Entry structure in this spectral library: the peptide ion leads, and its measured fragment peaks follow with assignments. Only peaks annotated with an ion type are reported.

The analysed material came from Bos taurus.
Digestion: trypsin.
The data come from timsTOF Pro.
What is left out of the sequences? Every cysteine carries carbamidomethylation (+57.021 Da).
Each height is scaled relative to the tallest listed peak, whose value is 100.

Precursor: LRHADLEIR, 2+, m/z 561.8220
m/z:253.167 height:8 id:b2-NH3
m/z:271.174 height:4 id:y2-NH3
m/z:288.203 height:11 id:y2
m/z:297.157 height:2 id:b5(2+)
m/z:379.255 height:2 id:a3
m/z:399.237 height:3 id:y3-H2O
m/z:417.236 height:2 id:y3
m/z:418.224 height:5 id:b7(2+)
m/z:427.230 height:2 id:y7(2+)
m/z:461.263 height:2 id:b4-NH3
m/z:530.327 height:12 id:y4
m/z:552.815 height:2 id:precursor-H2O(2+)
m/z:553.303 height:2 id:precursor-NH3(2+)
m/z:576.289 height:4 id:b5-NH3
m/z:593.312 height:20 id:b5
m/z:645.349 height:4 id:y5
m/z:716.389 height:9 id:y6
m/z:807.444 height:14 id:a7
m/z:835.436 height:23 id:b7
m/z:853.459 height:10 id:y7
m/z:920.525 height:2 id:a8
m/z:948.518 height:2 id:b8
m/z:992.519 height:6 id:y8-NH3
m/z:1122.627 height:100 id:precursor
Est. probability: 99%

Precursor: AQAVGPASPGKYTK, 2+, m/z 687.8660
m/z:254.107 height:7 id:b3-NH3
m/z:271.139 height:22 id:b3
m/z:299.169 height:5 id:int QAV
m/z:382.209 height:5 id:y7-NH3(2+)
m/z:394.201 height:7 id:y3-NH3
m/z:410.200 height:4 id:b5-NH3
m/z:411.226 height:11 id:y3
m/z:427.229 height:11 id:b5
m/z:503.279 height:7 id:y10(2+)
m/z:539.315 height:4 id:y4
m/z:547.287 height:4 id:int PGKYT
m/z:552.797 height:5 id:y11(2+)
m/z:553.299 height:6 id:y11(2+) isotope
m/z:588.317 height:12 id:y12(2+)
m/z:588.823 height:14 id:y12(2+) isotope
m/z:595.318 height:18 id:b7
m/z:682.344 height:5 id:b8
m/z:693.388 height:15 id:y6
m/z:762.419 height:5 id:y7-H2O
m/z:779.409 height:10 id:b9
m/z:780.418 height:35 id:y7
m/z:948.503 height:44 id:y9
m/z:987.518 height:11 id:y10-H2O
m/z:1005.523 height:100 id:y10
m/z:1086.595 height:3 id:y11-H2O
m/z:1104.600 height:25 id:y11
m/z:1175.632 height:10 id:y12
Est. probability: 99%

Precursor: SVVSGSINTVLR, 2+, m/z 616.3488
m/z:387.275 height:7 id:y3
m/z:473.768 height:4 id:y9(2+)
m/z:488.320 height:6 id:y4
m/z:514.801 height:3 id:y10-NH3(2+)
m/z:523.302 height:9 id:y10(2+)
m/z:572.832 height:3 id:y11(2+)
m/z:584.353 height:5 id:y5-H2O
m/z:585.331 height:5 id:y5-NH3
m/z:602.359 height:28 id:y5
m/z:715.440 height:15 id:y6
m/z:802.470 height:11 id:y7
m/z:859.492 height:47 id:y8
m/z:929.487 height:3 id:y9-NH3
m/z:946.525 height:100 id:y9
m/z:1028.575 height:3 id:y10-NH3
m/z:1045.599 height:16 id:y10
Est. probability: 99%

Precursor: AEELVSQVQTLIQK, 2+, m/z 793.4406
m/z:213.159 height:5 id:int LV
m/z:258.147 height:9 id:y2-NH3
m/z:275.168 height:4 id:y2
m/z:330.129 height:31 id:b3
m/z:415.217 height:10 id:a4
m/z:429.228 height:5 id:int ELVS
m/z:443.210 height:30 id:b4
m/z:501.335 height:10 id:y4
m/z:542.277 height:17 id:b5
m/z:602.385 height:10 id:y5
m/z:730.439 height:39 id:y6
m/z:829.513 height:59 id:y7
m/z:838.425 height:4 id:b8-H2O
m/z:856.435 height:15 id:b8
m/z:957.565 height:7 id:y8
m/z:1044.603 height:100 id:y9
m/z:1143.668 height:18 id:y10
m/z:1256.753 height:8 id:y11
Est. probability: 99%

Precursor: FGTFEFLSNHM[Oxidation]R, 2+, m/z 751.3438
m/z:288.139 height:6 id:b3-H2O
m/z:306.144 height:17 id:b3
m/z:406.170 height:6 id:int FEF-H2O
m/z:424.184 height:6 id:int FEF
m/z:435.203 height:5 id:b4-H2O
m/z:509.249 height:9 id:y4-CH4SO
m/z:573.249 height:15 id:y4
m/z:596.280 height:14 id:y5-CH4SO
m/z:598.776 height:7 id:y9(2+)
m/z:640.297 height:6 id:y10-H2O(2+)
m/z:640.792 height:7 id:y10-NH3(2+)
m/z:655.293 height:6 id:b11-H2O(2+)
m/z:660.282 height:42 id:y5
m/z:701.320 height:8 id:a6
m/z:709.368 height:28 id:y6-CH4SO
m/z:711.306 height:9 id:b6-H2O
m/z:729.311 height:6 id:b6
m/z:742.334 height:11 id:precursor-H2O(2+)
m/z:773.361 height:38 id:y6
m/z:920.430 height:45 id:y7
m/z:985.477 height:20 id:y8-CH4SO
m/z:1049.479 height:20 id:y8
m/z:1132.548 height:17 id:y9-CH4SO
m/z:1196.553 height:5 id:y9
m/z:1197.558 height:7 id:y9 isotope
m/z:1501.679 height:100 id:precursor
Est. probability: 99%